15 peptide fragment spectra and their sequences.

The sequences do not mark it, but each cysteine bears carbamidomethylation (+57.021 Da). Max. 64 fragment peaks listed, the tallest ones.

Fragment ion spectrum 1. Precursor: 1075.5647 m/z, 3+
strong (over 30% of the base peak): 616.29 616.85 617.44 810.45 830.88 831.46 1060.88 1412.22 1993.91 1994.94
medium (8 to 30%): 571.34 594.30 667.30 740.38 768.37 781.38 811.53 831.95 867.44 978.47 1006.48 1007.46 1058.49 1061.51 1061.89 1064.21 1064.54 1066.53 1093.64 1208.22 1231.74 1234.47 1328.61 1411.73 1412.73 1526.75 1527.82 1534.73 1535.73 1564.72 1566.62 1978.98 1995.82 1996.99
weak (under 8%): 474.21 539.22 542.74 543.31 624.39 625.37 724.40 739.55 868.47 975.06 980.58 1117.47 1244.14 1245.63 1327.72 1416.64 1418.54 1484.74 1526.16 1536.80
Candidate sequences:
- RFVPAPAAPVSPSASEVGASDFSIVTPARQGR (confidence 0.90)
PTMs: none
Formula: C142H226N42O44
What each peak is: {"542.74": "y10^2", "571.34": "b5", "616.29": "y11^2", "667.30": "y6-17", "739.55": "b7", "740.38": "y22^3", "768.37": "y7-17", "781.38": "y15^2", "810.45": "b8", "811.53": "b8 M+1", "830.88": "y16^2", "867.44": "y8-17", "868.47": "y8-17 M+1", "978.47": "a10", "980.58": "y9-17", "1006.48": "b10", "1066.53": "y21^2 or y10-18", "1093.64": "b11", "1208.22": "y24^2", "1231.74": "y11", "1327.72": "y27^2", "1328.61": "y12-18", "1412.22": "y29^2", "1416.64": "y13-17", "1534.73": "y31^2", "1564.72": "b16", "1993.91": "b21", "1994.94": "b21 M+1"}

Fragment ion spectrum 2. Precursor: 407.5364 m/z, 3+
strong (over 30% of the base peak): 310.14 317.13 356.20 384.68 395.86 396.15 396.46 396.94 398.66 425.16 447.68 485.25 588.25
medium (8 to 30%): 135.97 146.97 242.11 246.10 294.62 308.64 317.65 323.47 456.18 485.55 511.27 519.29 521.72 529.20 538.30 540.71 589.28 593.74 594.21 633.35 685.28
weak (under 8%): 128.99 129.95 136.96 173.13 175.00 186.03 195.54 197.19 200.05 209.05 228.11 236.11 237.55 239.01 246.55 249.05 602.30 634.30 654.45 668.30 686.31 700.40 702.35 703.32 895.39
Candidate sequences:
- KLNYNYDYK (confidence 0.99)
PTMs: none
Formula: C57H81N13O17
What each peak is: {"128.99": "y1-18", "135.97": "immonium Y", "146.97": "y1", "242.11": "b2", "294.62": "y4^2", "308.64": "b5-17^2 or b5-18^2", "310.14": "y2", "317.13": "b5^2", "356.20": "b3", "398.66": "b6^2", "425.16": "y3", "456.18": "b7^2", "519.29": "b4", "529.20": "b8-17^2 or b8-18^2", "588.25": "y4", "589.28": "y4 M+1", "633.35": "b5", "634.30": "b5 M+1", "685.28": "y5-17", "686.31": "y5-17 M+1", "702.35": "y5", "703.32": "y5 M+1"}

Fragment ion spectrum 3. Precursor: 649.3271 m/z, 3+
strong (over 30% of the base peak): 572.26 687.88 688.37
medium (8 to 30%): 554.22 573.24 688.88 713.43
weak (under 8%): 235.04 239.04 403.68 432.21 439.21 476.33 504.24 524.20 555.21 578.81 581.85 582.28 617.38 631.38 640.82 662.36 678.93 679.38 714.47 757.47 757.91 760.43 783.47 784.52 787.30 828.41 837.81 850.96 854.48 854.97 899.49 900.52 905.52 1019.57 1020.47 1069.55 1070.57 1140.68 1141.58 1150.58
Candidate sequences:
- HTFADPHAGLADPAWLAR (confidence 0.90)
PTMs: none
Formula: C89H128N26O24
What each peak is: {"239.04": "b2", "554.22": "b5-18", "555.21": "b5-18 M+1", "572.26": "b5", "573.24": "b5 M+1", "617.38": "b12^2", "678.93": "y13-18^2", "687.88": "y13^2", "713.43": "y6", "714.47": "y6 M+1", "828.41": "y7", "850.96": "b16^2", "854.48": "y16^2", "899.49": "y8", "1069.55": "y10"}

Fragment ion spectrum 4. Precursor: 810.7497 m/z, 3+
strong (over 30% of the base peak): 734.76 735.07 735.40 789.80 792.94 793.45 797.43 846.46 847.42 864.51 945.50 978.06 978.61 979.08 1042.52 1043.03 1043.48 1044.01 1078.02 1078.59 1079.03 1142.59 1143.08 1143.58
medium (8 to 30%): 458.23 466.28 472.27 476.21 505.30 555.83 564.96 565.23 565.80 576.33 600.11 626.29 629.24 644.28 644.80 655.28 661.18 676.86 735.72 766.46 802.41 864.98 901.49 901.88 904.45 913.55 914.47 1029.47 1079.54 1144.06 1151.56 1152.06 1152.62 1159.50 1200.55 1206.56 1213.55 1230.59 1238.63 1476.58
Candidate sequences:
- LDRQFADVLAAANANRVEEAEK (confidence 0.90)
PTMs: none
Formula: C103H168N32O36
What each peak is: {"458.23": "y4-18 or y13^3", "476.21": "y4", "565.23": "b10^2", "792.94": "y15^2", "846.46": "b7", "847.42": "b7 M+1", "904.45": "b17-18^2", "913.55": "b17^2", "945.50": "b8", "978.06": "b18^2", "1042.52": "b19^2", "1078.02": "b20^2", "1142.59": "b21^2", "1159.50": "y10", "1200.55": "b11", "1230.59": "y11"}

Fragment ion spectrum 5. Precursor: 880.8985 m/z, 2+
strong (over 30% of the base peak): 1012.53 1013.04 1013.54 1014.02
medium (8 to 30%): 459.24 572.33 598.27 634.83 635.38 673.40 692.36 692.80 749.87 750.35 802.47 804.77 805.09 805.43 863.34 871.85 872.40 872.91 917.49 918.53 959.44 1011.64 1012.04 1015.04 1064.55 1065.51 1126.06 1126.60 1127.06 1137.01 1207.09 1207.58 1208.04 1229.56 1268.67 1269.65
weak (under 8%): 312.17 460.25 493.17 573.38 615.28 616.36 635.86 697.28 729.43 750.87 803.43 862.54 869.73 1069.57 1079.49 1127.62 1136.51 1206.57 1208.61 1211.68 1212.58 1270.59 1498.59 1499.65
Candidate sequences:
- YVDDGFFDETIFHR (confidence 0.99)
PTMs: none
Formula: C82H109N19O25
What each peak is: {"312.17": "y2", "459.24": "y3", "460.25": "y3 M+1", "493.17": "b4", "572.33": "y4", "634.83": "y10^2", "673.40": "y5", "692.36": "y11^2", "697.28": "b6", "749.87": "y12^2", "802.47": "y6", "803.43": "y6 M+1", "871.85": "prec-18^2", "917.49": "y7", "918.53": "y7 M+1", "959.44": "b8", "1064.55": "y8", "1065.51": "y8 M+1", "1211.68": "y9", "1212.58": "y9 M+1", "1268.67": "y10", "1269.65": "y10 M+1", "1498.59": "y12", "1499.65": "y12 M+1"}

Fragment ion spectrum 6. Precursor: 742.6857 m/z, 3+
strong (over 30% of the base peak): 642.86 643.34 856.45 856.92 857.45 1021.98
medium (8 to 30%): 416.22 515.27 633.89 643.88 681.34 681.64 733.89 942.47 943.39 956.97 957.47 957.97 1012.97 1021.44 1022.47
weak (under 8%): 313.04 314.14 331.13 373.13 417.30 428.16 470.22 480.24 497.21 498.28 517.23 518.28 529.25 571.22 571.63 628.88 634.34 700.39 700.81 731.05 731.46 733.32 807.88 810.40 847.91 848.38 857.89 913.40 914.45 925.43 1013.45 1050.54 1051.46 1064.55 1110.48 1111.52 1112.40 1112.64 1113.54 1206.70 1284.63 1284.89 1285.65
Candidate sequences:
- AIESNPNTDPHSFEASPSVAR (confidence 0.90)
PTMs: none
Formula: C94H144N28O35
What each peak is: {"314.14": "b3", "497.21": "b5-18", "515.27": "b5", "529.25": "y5", "633.89": "y12-18^2", "642.86": "y12^2", "681.64": "y19^3", "700.39": "y13^2", "807.88": "y15^2", "810.40": "b8-17", "856.45": "y16^2", "913.40": "y17^2", "925.43": "b9-17", "942.47": "b9", "943.39": "b9 M+1", "956.97": "y18^2", "1021.44": "y19^2 or b10-18", "1050.54": "y10", "1051.46": "y10 M+1", "1284.63": "y12"}

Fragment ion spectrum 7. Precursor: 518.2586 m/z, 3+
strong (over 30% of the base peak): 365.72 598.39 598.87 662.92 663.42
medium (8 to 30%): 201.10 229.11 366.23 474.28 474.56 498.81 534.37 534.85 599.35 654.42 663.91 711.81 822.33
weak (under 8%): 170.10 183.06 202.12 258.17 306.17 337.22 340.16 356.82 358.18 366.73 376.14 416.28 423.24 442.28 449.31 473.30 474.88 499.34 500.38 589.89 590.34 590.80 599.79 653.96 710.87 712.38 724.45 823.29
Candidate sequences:
- DLEQAVQELHGGEK (confidence 0.90)
PTMs: none
Formula: C65H105N19O25
What each peak is: {"201.10": "a2", "229.11": "b2", "340.16": "b3-18", "358.18": "b3", "449.31": "y8^2", "498.81": "y9^2", "534.37": "y10^2", "598.39": "y11^2", "653.96": "y12-18^2", "662.92": "y12^2"}

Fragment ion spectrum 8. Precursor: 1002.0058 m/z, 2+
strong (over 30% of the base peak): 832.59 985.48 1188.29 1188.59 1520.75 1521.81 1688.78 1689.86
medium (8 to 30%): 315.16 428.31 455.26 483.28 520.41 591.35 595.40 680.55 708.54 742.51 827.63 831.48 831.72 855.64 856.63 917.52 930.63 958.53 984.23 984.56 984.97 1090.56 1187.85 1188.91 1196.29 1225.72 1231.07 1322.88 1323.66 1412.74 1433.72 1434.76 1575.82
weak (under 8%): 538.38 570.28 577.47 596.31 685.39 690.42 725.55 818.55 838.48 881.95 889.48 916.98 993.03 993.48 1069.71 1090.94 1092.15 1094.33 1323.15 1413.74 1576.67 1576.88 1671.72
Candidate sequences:
- AVAGAISPDGWCNIYIPKA (confidence 0.90)
PTMs: only the fixed ones
Formula: C91H139N23O26S
What each peak is: {"315.16": "y3", "428.31": "y4", "455.26": "a6", "483.28": "b6", "570.28": "b7", "591.35": "y5", "708.54": "y12-18^2", "818.55": "y7", "916.98": "y17^2", "993.03": "prec-18^2", "1412.74": "b14", "1413.74": "b14 M+1", "1433.72": "y12", "1520.75": "y13", "1521.81": "y13 M+1", "1575.82": "b15", "1576.67": "b15 M+1", "1671.72": "b16-17", "1688.78": "b16", "1689.86": "b16 M+1"}

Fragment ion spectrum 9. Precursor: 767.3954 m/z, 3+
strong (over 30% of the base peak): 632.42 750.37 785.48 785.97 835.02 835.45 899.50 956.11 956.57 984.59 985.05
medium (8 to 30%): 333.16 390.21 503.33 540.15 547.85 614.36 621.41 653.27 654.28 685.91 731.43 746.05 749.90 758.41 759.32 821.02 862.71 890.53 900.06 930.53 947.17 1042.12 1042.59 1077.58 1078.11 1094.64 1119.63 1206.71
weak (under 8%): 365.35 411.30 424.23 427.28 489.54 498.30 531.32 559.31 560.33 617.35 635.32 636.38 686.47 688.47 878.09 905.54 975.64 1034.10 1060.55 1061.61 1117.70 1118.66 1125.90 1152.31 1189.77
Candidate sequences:
- HQVPPFFQIFEQAVELGDAK (confidence 0.99)
PTMs: none
Formula: C108H158N26O30
What each peak is: {"333.16": "y3", "365.35": "b3", "390.21": "y4", "427.28": "b7^2", "503.33": "y5", "531.32": "a5", "547.85": "b9^2", "559.31": "b5", "614.36": "y6-18", "621.41": "b10^2", "632.42": "y6", "685.91": "b11^2", "688.47": "b6-18", "731.43": "y7", "750.37": "b12^2", "785.48": "b13^2", "835.02": "b14^2", "862.71": "y15-18^2", "890.53": "b15-18^2", "899.50": "b15^2", "930.53": "y9", "947.17": "b16-18^2", "956.11": "b16^2", "975.64": "b17-18^2", "984.59": "b17^2", "1042.12": "b18^2", "1077.58": "b19^2 or b9-17", "1094.64": "b9", "1206.71": "y11"}

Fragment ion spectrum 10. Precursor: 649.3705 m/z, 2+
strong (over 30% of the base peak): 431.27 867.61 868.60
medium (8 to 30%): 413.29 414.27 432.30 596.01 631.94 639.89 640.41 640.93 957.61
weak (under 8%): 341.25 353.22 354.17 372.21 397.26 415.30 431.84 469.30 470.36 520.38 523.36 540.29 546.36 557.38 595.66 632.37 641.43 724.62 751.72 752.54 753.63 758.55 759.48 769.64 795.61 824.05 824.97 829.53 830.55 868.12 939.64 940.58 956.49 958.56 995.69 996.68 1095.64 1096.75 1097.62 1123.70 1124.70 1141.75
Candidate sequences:
- ALRQALVDQGAR (confidence 0.99)
PTMs: none
Formula: C54H96N20O17
What each peak is: {"341.25": "b3", "413.29": "y4-18", "431.27": "y4", "546.36": "y5", "557.38": "y10^2", "640.41": "prec-18^2", "724.62": "a7", "752.54": "b7", "758.55": "y7", "759.48": "y7 M+1", "829.53": "y8", "830.55": "y8 M+1", "867.61": "b8", "940.58": "y9-17", "957.61": "y9", "958.56": "y9 M+1", "995.69": "b9", "996.68": "b9 M+1", "1096.75": "y10-17", "1097.62": "y10-17 M+1", "1123.70": "b11", "1124.70": "b11 M+1"}

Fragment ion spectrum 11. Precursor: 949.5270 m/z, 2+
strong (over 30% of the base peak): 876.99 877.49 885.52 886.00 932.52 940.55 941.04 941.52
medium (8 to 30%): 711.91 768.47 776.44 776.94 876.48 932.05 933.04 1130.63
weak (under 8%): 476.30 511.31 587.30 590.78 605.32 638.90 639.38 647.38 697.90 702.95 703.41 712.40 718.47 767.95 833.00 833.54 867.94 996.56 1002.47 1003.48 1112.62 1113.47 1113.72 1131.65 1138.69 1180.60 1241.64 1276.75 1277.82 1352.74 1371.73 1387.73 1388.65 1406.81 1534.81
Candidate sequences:
- QILRQEQQRLEELSK (confidence 0.99)
PTMs: none
Formula: C80H140N26O27
What each peak is: {"476.30": "y4", "711.91": "b11^2", "718.47": "y6", "768.47": "b6", "776.44": "b12^2", "833.00": "b13^2", "876.48": "b14^2 or y14-18^2", "885.52": "y14^2", "940.55": "prec-18^2", "1130.63": "y9", "1131.65": "y9 M+1", "1180.60": "b9"}

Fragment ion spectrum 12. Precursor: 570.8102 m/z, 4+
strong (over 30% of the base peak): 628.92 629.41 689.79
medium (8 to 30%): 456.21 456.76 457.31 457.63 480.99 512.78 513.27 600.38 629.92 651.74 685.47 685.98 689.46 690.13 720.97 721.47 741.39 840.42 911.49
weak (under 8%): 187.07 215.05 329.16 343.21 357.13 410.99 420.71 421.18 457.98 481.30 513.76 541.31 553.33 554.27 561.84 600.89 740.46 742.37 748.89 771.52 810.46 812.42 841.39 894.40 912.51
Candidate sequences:
- DVNPDEAVAIGAAVQGAVLSGAKK (confidence 0.90)
PTMs: none
Formula: C98H166N28O34
What each peak is: {"187.07": "a2", "215.05": "b2", "329.16": "b3", "481.30": "y16^3", "512.78": "b10^2", "541.31": "b5", "600.38": "y13^2", "628.92": "y14^2", "651.74": "y21^3", "685.47": "y15^2 or y7-17", "689.79": "y22^3", "720.97": "y16^2", "741.39": "b7", "742.37": "b7 M+1", "840.42": "b8", "841.39": "b8 M+1", "911.49": "b9", "912.51": "b9 M+1"}

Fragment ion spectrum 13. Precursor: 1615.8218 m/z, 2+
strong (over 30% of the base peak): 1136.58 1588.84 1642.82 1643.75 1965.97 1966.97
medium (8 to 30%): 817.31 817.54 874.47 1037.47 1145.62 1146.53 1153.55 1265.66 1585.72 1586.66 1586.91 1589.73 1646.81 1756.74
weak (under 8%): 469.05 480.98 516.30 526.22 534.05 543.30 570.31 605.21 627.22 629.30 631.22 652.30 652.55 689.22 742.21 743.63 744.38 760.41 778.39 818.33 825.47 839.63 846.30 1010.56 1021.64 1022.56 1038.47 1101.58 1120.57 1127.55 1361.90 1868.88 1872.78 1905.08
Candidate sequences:
- NPAYSDLLYVEPLLGPETINTLPDDTLEK (confidence 0.90)
PTMs: none
Formula: C146H228N32O50
What each peak is: {"516.30": "b5-17", "605.21": "y5", "631.22": "b6-17", "744.38": "b7-17", "817.54": "y7", "846.30": "a8", "874.47": "b8", "1037.47": "b9", "1038.47": "b9 M+1", "1127.55": "y10-18", "1136.58": "b10", "1145.62": "y10", "1146.53": "y10 M+1", "1265.66": "b11", "1585.72": "y14", "1586.66": "y14 M+1", "1588.84": "b14", "1589.73": "b14 M+1", "1642.82": "y15", "1643.75": "y15 M+1", "1868.88": "y17", "1965.97": "y18", "1966.97": "y18 M+1"}

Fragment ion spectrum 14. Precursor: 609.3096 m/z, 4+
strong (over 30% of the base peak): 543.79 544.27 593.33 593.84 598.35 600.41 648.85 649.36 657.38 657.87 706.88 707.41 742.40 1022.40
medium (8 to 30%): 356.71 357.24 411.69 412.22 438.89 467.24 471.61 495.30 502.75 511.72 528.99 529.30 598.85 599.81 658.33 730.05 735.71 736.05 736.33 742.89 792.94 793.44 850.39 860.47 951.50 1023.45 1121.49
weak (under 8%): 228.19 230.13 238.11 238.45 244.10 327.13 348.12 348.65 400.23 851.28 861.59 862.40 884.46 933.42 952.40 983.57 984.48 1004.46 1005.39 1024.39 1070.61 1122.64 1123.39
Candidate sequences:
- TQERDGYTAVQVSTGERRPQR (confidence 0.90)
PTMs: none
Formula: C99H164N36O36
What each peak is: {"230.13": "b2", "356.71": "y5^2", "400.23": "y3", "438.89": "y11^3", "471.61": "y12^3", "495.30": "y13^3", "511.72": "b9^2", "528.99": "y14^3", "543.79": "y9^2", "593.33": "y10^2", "657.38": "y11^2", "706.88": "y12^2", "736.05": "y19^3", "742.40": "y13^2", "792.94": "y14^2", "850.39": "b7", "851.28": "b7 M+1", "933.42": "b8-18", "951.50": "b8", "952.40": "b8 M+1", "1004.46": "b9-18", "1022.40": "b9", "1023.45": "b9 M+1", "1121.49": "b10", "1122.64": "b10 M+1"}

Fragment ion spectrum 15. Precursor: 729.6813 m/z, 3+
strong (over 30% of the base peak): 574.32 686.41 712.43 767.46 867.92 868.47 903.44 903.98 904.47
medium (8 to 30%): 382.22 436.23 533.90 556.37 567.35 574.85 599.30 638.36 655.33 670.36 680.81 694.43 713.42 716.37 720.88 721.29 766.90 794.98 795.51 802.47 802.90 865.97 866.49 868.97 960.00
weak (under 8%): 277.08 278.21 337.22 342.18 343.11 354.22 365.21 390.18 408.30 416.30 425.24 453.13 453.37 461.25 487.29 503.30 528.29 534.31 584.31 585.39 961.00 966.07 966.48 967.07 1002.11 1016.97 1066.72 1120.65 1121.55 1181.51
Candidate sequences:
- GPNIAMATACSTATHSIGEAAR (confidence 0.90)
PTMs: only the fixed ones
Formula: C88H147N29O32S2
What each peak is: {"354.22": "a4", "365.21": "b4-17", "382.22": "b4", "425.24": "a5", "436.23": "b5-17", "453.13": "b5", "503.30": "y5", "556.37": "a6", "567.35": "b6-17", "584.31": "b6", "599.30": "y6-17", "638.36": "b7-17", "655.33": "b7", "680.81": "y13^2", "686.41": "y7-17", "716.37": "y14^2", "766.90": "y15^2", "802.47": "y16^2", "867.92": "y17^2", "903.44": "y18^2", "960.00": "y19^2", "1016.97": "y20^2"}

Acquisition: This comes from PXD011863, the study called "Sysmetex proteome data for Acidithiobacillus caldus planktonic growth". The sample comes from Acidithiobacillus caldus. Cells pelleted, proteins acetone-precipitated, urea/thiourea dissolved, reduced, alkylated, digested with LysC and trypsin, STAGE-tip cleanup; nanoUPLC HSS T3 C18, 180 min gradient, LTQ Orbitrap Elite positive mode, CID ion-trap MS/MS. Cleaved with trypsin. Spectra from LTQ Orbitrap Elite. Low-resolution MS/MS; allow 0.5 m/z on fragment masses.